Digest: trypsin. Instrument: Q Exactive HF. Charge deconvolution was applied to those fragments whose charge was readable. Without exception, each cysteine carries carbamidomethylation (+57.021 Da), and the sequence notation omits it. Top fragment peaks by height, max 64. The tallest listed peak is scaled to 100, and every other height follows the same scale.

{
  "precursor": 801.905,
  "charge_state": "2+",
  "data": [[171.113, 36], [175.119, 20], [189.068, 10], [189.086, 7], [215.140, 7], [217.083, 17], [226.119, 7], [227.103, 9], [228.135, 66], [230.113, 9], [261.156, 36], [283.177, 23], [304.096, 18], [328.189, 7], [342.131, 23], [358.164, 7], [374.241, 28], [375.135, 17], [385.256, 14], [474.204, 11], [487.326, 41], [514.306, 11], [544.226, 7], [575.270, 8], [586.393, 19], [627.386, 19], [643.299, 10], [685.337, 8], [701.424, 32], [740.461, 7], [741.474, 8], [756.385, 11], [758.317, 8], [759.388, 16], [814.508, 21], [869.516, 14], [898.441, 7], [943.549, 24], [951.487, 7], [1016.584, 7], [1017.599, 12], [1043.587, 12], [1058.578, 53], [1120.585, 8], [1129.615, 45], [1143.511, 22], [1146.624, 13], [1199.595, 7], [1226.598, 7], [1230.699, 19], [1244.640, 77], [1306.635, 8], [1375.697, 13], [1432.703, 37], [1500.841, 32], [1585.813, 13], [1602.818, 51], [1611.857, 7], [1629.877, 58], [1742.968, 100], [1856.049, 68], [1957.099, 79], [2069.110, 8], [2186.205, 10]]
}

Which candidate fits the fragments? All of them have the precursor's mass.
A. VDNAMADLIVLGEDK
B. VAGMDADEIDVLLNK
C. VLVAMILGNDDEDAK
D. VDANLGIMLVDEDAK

Choice B (VAGMDADEIDVLLNK). Ion types: b and y; matched: 0 for A, 14 for B, 3 for C and 0 for D.

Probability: 0.99
Assignments: y(2) (261.156), y(3) (374.241), y(4) (487.326), y(5) (586.393), y(6) (701.424), y(7) (814.508), y(8) (943.549), y(9) (1058.578), y(10) (1129.615), y(11) (1244.640), y(13) (1432.703), b(2) (171.113), b(3) (228.135), b(5) (474.204), prec (1602.818), int. GMD (304.096), int. IDV (328.189), int. DEI (358.164), int. AGMD (375.135)